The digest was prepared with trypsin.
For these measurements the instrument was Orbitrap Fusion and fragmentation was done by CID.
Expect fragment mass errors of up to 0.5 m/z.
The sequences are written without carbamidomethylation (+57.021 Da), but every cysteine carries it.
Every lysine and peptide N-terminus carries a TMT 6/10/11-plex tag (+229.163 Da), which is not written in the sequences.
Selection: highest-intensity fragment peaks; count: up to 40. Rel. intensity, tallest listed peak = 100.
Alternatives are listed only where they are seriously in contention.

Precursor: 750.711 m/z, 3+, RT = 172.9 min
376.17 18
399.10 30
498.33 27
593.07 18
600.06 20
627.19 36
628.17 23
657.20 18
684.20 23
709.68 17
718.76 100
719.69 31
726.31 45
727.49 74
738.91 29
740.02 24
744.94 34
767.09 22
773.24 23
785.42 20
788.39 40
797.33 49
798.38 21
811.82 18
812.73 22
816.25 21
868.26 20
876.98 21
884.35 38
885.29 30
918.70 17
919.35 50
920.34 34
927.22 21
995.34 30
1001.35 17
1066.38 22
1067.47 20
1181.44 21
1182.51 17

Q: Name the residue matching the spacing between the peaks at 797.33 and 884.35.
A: Measured gap 87.02 versus residue mass 87.03: a match to serine (S).

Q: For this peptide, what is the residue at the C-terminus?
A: R, arginine.

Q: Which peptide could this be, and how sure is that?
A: IQVSMMFDGQSAVEVHSR - 99%

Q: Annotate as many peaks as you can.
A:
- y3, 399.10
- y4 or y9-NH3(2+), 498.33
- y11(2+), 593.07
- y5, 627.19
- b4 or y12-H2O(2+), 657.20
- b10(2+), 684.20
- y6, 726.31
- b11(2+), 727.49
- precursor-H2O(3+), 744.94
- b5, 788.39
- y7, 797.33
- y7+i, 798.38
- b13(2+), 812.73
- b14(2+), 876.98
- y8, 884.35
- b6, 919.35
- b6+i, 920.34
- b16(2+) or y9-NH3, 995.34
- b7, 1066.38
- b8, 1181.44
- b8+i, 1182.51

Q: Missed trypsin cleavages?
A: No missed sites.